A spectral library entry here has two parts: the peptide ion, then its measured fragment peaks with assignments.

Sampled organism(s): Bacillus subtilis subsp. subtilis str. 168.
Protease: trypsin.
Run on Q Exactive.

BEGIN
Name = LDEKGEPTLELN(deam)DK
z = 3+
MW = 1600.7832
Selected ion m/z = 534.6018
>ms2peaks
102.06,9.6% [immonium E]
110.07,7.7%
120.08,6.3%
127.09,6.8%
129.10,53.6% [y1-H2O]
130.09,11.2% [y1-NH3]
136.08,9.6%
142.09,9.3%
147.11,22.4% [y1]
167.08,2.8%
173.13,6.1%
175.12,11.1%
181.10,6.5%
183.11,8.6%
187.11,100.0%
192.07,4.0%
196.06,4.1%
197.13,6.3%
199.11,4.0%
201.12,16.3% [a2]
210.82,8.1%
210.84,3.8%
215.10,30.2%
215.14,9.4%
216.14,4.7%
224.04,3.4%
229.12,16.1% [b2]
234.15,14.3%
240.13,7.0%
243.13,9.9%
244.13,3.9% [y2-H2O]
259.07,5.9%
262.14,44.6% [y2]
272.17,5.5%
277.12,4.6%
304.16,4.7%
316.15,3.2%
344.14,10.3% [internal-LN(deam)D]
349.17,7.0%
377.17,10.2% [y3]
460.20,4.2%
466.28,2.8%
478.21,10.3%
490.25,16.1% [y4]
504.24,6.0%
559.24,4.1%
577.28,6.9%
591.33,4.0%
601.28,7.6% [y5-H2O]
605.29,7.0%
619.29,23.4% [y5]
672.32,10.7% [b6]
676.36,4.7%
724.35,13.1%
732.38,10.5% [y6]
754.39,2.5%
835.39,5.4%
852.40,7.0% [b8-H2O]
853.40,23.3% [b8-NH3]
870.42,2.7% [b8]
912.47,3.8% [y8-H2O]
930.49,7.0% [y8]
956.46,5.6%
1116.55,3.2% [y10]
END
Est. probability: 0.99

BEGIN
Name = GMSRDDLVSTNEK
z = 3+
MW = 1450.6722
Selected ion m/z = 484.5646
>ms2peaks
104.05,9.5% [immonium M]
110.07,7.9%
113.07,50.0%
120.08,3.0%
128.07,7.6%
129.10,29.1% [y1-H2O]
130.09,12.2% [y1-NH3]
131.08,32.3%
136.08,6.6%
145.06,4.5%
147.11,17.4% [y1]
159.08,59.8%
161.07,16.5% [a2]
171.08,2.9% [internal-ST-H2O]
175.12,17.3%
189.09,4.2% [internal-ST]
201.12,5.2%
216.10,4.4% [internal-TN]
226.08,3.0% [internal-NE-H2O]
228.10,3.1%
229.14,9.3%
240.14,5.5%
242.08,6.2%
244.09,3.8% [internal-NE]
246.11,8.4%
258.14,15.4% [y2-H2O]
260.09,3.3%
276.16,10.7% [y2]
290.15,5.6%
343.13,9.8%
355.16,4.2%
358.65,3.7%
361.13,18.1%
373.17,6.6% [y3-NH3]
390.20,13.5% [y3]
396.17,2.9%
424.68,2.9%
430.20,32.1%
432.17,4.8%
437.18,4.7%
446.22,3.3%
456.78,10.1%
474.20,15.0%
491.24,24.2%
494.20,63.5%
525.23,3.6%
543.29,8.9%
560.26,12.2% [y5-H2O]
578.28,100.0% [y5]
607.29,31.1%
632.32,11.9% [y11++]
632.81,13.4% [y11++ M+1]
644.29,6.0% [b12-H2O++]
658.32,11.4%
662.26,88.1% [b6]
677.35,19.6% [y6]
722.31,16.4%
743.37,3.0%
745.35,11.8%
747.34,36.6% [a7]
775.34,70.8% [b7]
802.36,4.9%
809.34,18.1%
866.36,8.8%
END
Est. probability: 0.99